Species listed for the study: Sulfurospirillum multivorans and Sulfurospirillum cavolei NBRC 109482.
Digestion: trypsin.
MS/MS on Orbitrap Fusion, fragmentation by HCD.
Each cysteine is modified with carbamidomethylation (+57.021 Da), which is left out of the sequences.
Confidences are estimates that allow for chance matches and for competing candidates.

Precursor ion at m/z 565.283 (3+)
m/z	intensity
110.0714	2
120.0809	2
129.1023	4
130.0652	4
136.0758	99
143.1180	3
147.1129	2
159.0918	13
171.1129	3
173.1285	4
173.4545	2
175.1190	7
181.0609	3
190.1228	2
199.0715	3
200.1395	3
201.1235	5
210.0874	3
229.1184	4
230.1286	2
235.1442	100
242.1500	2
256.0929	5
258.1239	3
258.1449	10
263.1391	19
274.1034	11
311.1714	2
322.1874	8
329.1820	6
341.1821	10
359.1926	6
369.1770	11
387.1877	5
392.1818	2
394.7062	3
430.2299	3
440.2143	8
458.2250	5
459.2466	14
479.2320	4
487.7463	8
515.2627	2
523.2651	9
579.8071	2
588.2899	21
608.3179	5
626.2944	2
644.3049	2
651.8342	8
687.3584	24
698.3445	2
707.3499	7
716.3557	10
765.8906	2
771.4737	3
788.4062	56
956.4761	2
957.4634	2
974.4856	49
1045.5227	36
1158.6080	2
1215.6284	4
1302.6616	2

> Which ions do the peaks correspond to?
imm H	110.0714
imm F	120.0809
imm Y	136.0758
int GL-CO	143.1180
imm W	159.0918
int GL	171.1129
int TV-CO	173.1285
y1	175.1190
int TV	201.1235
int VE	229.1184
y3^2	230.1286
a2	235.1442
int GLA	242.1500
int ESG-H2O	256.0929
int AW	258.1239
int SGL	258.1449
b2	263.1391
int ESG	274.1034
y2	322.1874
int SGLA	329.1820
int ESGL	387.1877
b3	392.1818
y6^2	394.7062
y3	459.2466
y7-NH3^2	479.2320
y7^2	487.7463
y8^2	523.2651
y9^2	579.8071
y4	588.2899
y10^2	608.3179
y11^2	651.8342
y5	687.3584
y12-H2O^2	707.3499
y12^2	716.3557
y13^2	765.8906
y6	788.4062
y7-H2O	956.4761
y7-NH3	957.4634
y7	974.4856
y8	1045.5227
y9	1158.6080
y10	1215.6284
y11	1302.6616

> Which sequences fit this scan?
YVESGLAWTVEHFR (99%)

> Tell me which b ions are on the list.
b2 and b3.

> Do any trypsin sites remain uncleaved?
There are none.